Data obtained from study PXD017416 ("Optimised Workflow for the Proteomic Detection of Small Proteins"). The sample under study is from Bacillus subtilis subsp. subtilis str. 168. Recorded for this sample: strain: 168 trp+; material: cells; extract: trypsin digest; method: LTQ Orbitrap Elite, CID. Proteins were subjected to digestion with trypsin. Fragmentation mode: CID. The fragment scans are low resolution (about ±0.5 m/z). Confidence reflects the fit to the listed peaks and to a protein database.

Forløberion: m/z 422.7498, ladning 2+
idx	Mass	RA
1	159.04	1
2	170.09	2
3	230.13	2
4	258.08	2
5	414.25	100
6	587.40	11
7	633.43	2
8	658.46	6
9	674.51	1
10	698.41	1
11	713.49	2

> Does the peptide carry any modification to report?
The answer is no.

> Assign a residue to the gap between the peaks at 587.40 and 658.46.
That is a gap of 71.06, so it matches alanine (A) (residue mass 71.04).

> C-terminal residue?
It is lysine (K).

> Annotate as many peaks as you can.
y5 (587.40) | y6 (658.46) | b2 (258.08) | b6 (698.41) | a2 (230.13)

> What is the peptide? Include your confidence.
1) WADLIVK, probability 98%

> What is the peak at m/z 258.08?
The peak at m/z 258.08 comes from b2, that is, the first 2 residues (WA), charge 1+.

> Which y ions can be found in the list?
y5 and y6.

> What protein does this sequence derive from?
RsbT co-antagonist protein RsbRB (rsbRB, O34860), residues 127 to 133.